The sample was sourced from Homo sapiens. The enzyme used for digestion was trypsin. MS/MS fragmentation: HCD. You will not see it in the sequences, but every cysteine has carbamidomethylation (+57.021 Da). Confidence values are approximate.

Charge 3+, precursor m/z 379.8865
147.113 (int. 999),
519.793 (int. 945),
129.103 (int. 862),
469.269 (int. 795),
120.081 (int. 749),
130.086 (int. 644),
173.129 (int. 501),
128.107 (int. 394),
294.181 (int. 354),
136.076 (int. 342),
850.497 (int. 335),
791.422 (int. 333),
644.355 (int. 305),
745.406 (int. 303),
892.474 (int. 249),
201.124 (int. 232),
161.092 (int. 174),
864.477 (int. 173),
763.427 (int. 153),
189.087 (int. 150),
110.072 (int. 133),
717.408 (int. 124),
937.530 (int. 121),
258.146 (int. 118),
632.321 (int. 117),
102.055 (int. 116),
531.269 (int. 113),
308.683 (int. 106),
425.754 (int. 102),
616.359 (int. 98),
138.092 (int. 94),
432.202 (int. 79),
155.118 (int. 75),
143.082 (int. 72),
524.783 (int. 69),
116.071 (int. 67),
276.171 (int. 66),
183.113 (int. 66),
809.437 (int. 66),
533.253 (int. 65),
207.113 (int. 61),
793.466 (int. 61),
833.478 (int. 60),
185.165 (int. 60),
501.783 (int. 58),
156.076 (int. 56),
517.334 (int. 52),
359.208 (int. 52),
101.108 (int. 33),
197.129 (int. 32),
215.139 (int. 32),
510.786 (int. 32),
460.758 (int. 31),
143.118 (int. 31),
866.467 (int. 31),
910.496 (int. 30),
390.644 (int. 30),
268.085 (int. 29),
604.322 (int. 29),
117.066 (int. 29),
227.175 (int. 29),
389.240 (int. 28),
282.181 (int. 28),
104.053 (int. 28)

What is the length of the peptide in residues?
Peptide length = 10 residues.

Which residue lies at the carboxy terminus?
It is lysine (K).

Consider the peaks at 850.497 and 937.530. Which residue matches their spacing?
With a residue mass of 87.032, serine (S) matches the gap of 87.033.

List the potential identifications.
VTSGMRVLFK
Certainty: 0.99

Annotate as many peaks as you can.
| m/z | ion |
|---|---|
| 101.11 | imm. K |
| 104.05 | imm. M |
| 120.08 | imm. F |
| 129.10 | y1-H2O |
| 130.09 | y1-NH3 |
| 147.11 | y1 |
| 161.09 | internal TS-CO |
| 173.13 | a2 |
| 183.11 | b2-H2O |
| 189.09 | internal TS |
| 201.12 | b2 |
| 276.17 | y2-H2O |
| 294.18 | y2 |
| 425.75 | y7^2 |
| 432.20 | internal SGMR |
| 460.76 | y8-NH3^2 |
| 469.27 | y8^2 |
| 510.79 | y9-H2O^2 |
| 519.79 | y9^2 |
| 604.32 | a6 |
| 632.32 | b6 |
| 833.48 | y7-NH3 |
| 850.50 | y7 |
| 937.53 | y8 |

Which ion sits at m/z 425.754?
Peak at m/z 425.754, assigned y7^2: the last 7 residues (GMRVLFK), charge 2+.